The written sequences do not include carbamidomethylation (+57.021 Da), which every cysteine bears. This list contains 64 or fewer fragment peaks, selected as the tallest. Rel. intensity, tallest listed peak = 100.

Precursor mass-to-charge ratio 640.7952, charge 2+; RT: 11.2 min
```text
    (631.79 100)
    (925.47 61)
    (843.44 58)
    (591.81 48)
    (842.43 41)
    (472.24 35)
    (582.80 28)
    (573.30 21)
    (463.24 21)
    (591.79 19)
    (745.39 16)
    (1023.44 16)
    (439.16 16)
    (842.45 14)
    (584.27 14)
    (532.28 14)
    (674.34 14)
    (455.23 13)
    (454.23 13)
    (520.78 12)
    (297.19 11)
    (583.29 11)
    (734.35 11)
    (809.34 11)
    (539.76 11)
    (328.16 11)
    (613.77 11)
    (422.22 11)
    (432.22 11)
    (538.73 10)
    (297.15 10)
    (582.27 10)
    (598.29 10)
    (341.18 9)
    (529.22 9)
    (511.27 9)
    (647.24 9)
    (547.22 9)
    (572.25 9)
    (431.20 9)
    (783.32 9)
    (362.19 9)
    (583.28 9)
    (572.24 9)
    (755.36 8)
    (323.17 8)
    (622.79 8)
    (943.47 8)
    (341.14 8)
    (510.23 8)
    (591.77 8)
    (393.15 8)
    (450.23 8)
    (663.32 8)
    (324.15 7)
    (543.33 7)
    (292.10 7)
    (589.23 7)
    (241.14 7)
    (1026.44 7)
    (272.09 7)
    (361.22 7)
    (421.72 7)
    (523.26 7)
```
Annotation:
472.24	y4
573.30	y5 +T
674.34	y6 +T
745.39	y7 +A
842.43	y8 +P
421.72	y8++
1023.44	y9 +T(+79.97)
439.16	b3 +EKT(+79.97)
809.34	b7
455.23	y4-NH3
925.47	y9-H3PO4
463.24	y9-H3PO4++
341.18	b3-H3PO4
591.81	precursor-H3PO4++
631.79	precursor-H2O++
Leading candidate: EKT(+79.97)PATTPEAR 99%
Chemical formula: C50H86N15O22P
Monoisotopic mass: 1279.5809 Da
Precursor error: -4.0 ppm
Bonds covered: 6 of 10
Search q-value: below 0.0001
Organism: Homo sapiens
Observed mass: 1279.576 Da
Stretches of unproven order: E1-K2, P8-R11

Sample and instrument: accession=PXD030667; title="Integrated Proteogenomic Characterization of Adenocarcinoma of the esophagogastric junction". Sample organism: Homo sapiens. Tissue ground in liquid nitrogen, Triton X-100 lysis, TCA precipitation, trypsin digestion; IMAC phosphopeptide enrichment for phosphoproteome; nanoElute nanoLC on 25 cm C18 column, timsTOF Pro in PASEF mode. The digest was prepared with trypsin.